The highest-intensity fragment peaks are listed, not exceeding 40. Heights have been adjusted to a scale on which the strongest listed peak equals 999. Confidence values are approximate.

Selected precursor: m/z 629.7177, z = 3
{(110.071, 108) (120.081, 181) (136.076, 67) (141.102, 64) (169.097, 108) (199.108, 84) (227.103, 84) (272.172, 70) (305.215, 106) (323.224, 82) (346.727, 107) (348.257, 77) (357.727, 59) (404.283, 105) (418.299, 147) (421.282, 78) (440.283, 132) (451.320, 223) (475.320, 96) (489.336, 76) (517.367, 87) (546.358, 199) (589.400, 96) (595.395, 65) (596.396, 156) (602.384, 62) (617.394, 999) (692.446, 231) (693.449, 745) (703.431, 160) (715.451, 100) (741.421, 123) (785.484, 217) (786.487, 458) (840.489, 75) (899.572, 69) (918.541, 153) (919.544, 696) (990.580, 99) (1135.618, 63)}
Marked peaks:
  617.394 b4
  692.446 y6
  785.484 b6
  546.358 b3
  918.541 y8
  418.299 b1
  346.727 y6++
  305.215 cleaved tag
  589.400 a4
  421.282 int(PPLI)
  489.336 b2
  272.172 y2
  595.395 y5
Leading candidate: [+304.2071]-LAGAPALAPEPPLIPR
How sure: 99%
Calculated mass: 1886.1314 Da
Precursor mass error: -0.1 ppm
From protein: WD repeat-containing protein 81 (Wdr81, D4A929)
Species: Rattus norvegicus
Measured neutral mass: 1886.131 Da

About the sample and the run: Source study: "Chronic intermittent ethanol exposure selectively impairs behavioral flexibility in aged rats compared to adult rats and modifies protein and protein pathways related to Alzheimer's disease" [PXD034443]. Sample source (organism): Rattus norvegicus. Experimental condition: material: hippocampus; time: aged (70 weeks old at start); tmt mix: ethanol gavage and water gavage rats; fraction: 9. Cleavage enzyme: trypsin. Instrument = Q Exactive HF.